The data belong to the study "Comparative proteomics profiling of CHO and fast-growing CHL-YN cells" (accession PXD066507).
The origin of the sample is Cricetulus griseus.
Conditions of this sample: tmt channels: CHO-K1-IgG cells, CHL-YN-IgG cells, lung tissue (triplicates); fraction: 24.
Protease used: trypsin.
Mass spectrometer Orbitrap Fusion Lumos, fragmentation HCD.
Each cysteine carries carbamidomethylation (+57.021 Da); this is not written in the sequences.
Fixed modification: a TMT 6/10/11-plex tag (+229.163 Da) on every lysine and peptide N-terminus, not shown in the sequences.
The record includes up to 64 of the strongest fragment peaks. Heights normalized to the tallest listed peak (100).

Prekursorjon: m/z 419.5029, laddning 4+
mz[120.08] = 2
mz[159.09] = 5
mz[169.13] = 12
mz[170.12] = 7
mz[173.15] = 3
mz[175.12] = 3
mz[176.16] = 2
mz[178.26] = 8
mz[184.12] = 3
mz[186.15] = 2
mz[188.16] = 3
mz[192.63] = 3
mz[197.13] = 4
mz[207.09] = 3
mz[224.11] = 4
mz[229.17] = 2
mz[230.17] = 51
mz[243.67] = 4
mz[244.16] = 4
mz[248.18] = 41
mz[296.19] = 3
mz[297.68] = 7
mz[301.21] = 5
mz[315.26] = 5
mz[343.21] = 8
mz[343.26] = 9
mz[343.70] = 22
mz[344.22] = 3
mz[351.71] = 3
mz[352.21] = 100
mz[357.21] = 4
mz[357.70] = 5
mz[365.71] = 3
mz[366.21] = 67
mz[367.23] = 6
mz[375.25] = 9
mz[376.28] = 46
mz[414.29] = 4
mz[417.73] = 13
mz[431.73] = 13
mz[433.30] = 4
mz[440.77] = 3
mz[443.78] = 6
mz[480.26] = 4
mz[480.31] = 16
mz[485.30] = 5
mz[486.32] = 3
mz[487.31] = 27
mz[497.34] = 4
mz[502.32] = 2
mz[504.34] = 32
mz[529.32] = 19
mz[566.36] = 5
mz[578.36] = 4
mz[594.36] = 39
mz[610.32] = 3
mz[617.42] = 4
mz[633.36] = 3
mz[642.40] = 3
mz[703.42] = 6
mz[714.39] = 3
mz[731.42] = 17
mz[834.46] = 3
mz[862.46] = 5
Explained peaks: 366.21 = b4(2+) | 230.17 = intact tag | 376.28 = y1 | 594.36 = b3 | 504.34 = y2 | 487.31 = y2-NH3 | 731.42 = b4 | 480.31 = b2 | 431.73 = b5(2+) | 169.13 = internal PV-CO | 343.26 = b1 | 297.68 = b3(2+) | 703.42 = a4 | 566.36 = a3 | 315.26 = a1 | 862.46 = b5 | 357.70 = b4-NH3(2+) | 357.21 = b4-H2O(2+) | 617.42 = y3 | 480.26 = b6(2+) | 197.13 = internal PV | 244.16 = y2-NH3(2+) | 834.46 = a5 | 714.39 = b4-NH3 | 486.32 = y2-H2O
Leading candidate: IHNHMPVIQK - 99%
Chemical formula: C70[13C]8H129N19[15N]2O17S
Precursor mass error: +1.2 ppm
Cleavages seen: 9 of 9
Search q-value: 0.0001
From protein: Mitochondrial inner membrane protein OXA1L (Oxa1l, G3HRC8)
Species: Cricetulus griseus
Residues the ladder does not order: none